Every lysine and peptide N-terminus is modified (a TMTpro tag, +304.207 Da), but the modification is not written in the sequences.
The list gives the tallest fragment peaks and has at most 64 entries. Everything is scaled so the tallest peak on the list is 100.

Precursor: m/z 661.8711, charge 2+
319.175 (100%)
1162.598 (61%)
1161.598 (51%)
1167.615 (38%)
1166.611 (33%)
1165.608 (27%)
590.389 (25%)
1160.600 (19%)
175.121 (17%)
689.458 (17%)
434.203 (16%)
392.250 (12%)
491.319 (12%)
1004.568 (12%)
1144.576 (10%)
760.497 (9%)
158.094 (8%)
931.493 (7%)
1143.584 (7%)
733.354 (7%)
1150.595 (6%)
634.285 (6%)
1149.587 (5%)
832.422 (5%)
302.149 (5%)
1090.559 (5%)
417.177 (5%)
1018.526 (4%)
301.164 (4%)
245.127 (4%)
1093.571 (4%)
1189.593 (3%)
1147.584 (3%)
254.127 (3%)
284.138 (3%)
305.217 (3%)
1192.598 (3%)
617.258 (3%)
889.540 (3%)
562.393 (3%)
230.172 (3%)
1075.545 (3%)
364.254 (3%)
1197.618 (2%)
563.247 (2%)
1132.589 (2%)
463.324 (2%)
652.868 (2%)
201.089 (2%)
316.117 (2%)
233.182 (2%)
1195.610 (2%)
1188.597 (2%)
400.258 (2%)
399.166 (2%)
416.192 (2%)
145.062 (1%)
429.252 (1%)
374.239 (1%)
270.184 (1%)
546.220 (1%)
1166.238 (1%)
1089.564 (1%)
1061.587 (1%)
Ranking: {"SVVVAEDGSR": "almost certain"}
Mods: only the fixed ones
Formula: C49[13C]7H96N14[15N]2O20
Calculated mass: 1321.7162 Da
Error: +8.6 ppm
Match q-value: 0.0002
Peak labels: y_1+ at 175.12; y_3+ at 319.18; y_4+ at 434.20; y_5+ at 563.25; y_6+ at 634.29; y_7+ at 733.35; y_8+ at 832.42; y_9+ at 931.49; b_1+ at 392.25; b_2+ at 491.32; b_3+ at 590.39; b_4+ at 689.46; b_5+ at 760.50; b_6+ at 889.54; b_7+ at 1004.57; b_8+ at 1061.59; y_1-NH3+ at 158.09; y_2-NH3+ at 245.13; y_3-H2O+ at 301.16; y_3-NH3+ at 302.15; y_4-H2O+ at 416.19; y_4-NH3+ at 417.18; y_5-NH3+ at 546.22; y_6-NH3+ at 617.26; a_1+ at 364.25; a_2+ at 463.32; a_3+ at 562.39; precursor-H2O++ at 652.87; GS internal at 145.06; AE internal at 201.09; VVA internal at 270.18; AED internal at 316.12; intact tag at 305.22

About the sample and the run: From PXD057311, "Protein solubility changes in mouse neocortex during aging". The sample material stems from Mus musculus. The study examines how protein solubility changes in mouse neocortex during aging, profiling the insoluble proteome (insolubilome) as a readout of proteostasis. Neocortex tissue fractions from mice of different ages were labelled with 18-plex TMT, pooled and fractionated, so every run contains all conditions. Experimental condition: run type: fraction series; material: neocortex; fraction: basic pH fraction 42. Peptides were produced with trypsin as the protease. The fragmentation method was HCD, and the measurements were made on Orbitrap Exploris 480.